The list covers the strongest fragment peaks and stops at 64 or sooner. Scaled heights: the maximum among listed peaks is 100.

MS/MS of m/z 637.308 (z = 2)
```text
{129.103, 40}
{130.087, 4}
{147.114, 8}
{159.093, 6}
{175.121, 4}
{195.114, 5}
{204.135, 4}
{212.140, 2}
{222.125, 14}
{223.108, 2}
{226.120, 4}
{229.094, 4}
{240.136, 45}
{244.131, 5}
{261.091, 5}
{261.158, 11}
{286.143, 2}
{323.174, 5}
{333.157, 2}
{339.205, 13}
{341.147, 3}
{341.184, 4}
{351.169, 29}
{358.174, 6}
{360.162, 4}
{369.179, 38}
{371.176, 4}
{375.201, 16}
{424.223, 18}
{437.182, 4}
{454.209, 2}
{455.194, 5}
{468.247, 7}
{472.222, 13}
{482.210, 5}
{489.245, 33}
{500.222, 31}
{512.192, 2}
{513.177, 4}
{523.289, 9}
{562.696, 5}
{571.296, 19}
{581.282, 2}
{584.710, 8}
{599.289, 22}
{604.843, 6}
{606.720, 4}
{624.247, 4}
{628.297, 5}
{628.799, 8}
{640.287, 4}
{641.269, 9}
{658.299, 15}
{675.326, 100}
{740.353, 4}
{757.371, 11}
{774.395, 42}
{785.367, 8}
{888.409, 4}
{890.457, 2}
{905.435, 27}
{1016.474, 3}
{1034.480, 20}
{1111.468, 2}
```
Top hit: (-17.03)-QKEMVWNNNK
Confidence: 99%
Mods: cyclisation to pyroglutamate on the N-terminus | Elemental formula: C55H84N16O17S | Bonds covered: 8 of 9 | Protein: Cilia- and flagella-associated protein 45 (CFAP45, Q9UL16) | Organism: Homo sapiens | Precursor neutral mass: 1272.601 Da
Peak annotations:
129.103 → y1-H2O
130.087 → y1-NH3
147.114 → y1
159.093 → W immonium
212.140 → a2
222.125 → b2-H2O
223.108 → b2-NH3
229.094 → NN internal
240.136 → b2
244.131 → y2-NH3
261.091 → EM internal
261.158 → y2
341.184 → a3
351.169 → b3-H2O
358.174 → y3-NH3
360.162 → EMV internal
369.179 → b3
375.201 → y3
472.222 → y4-NH3
482.210 → b4-H2O
489.245 → y4
500.222 → b4
571.296 → a5
581.282 → b5-H2O
599.289 → b5
628.297 → p-H2O++
628.799 → p-NH3++
658.299 → y5-NH3
675.326 → y5
757.371 → y6-NH3
774.395 → y6
785.367 → b6
888.409 → y7-NH3
905.435 → y7
1016.474 → y8-H2O
1034.480 → y8

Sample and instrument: The specimen is from Homo sapiens. Enzyme: trypsin. Precursors were fragmented using HCD.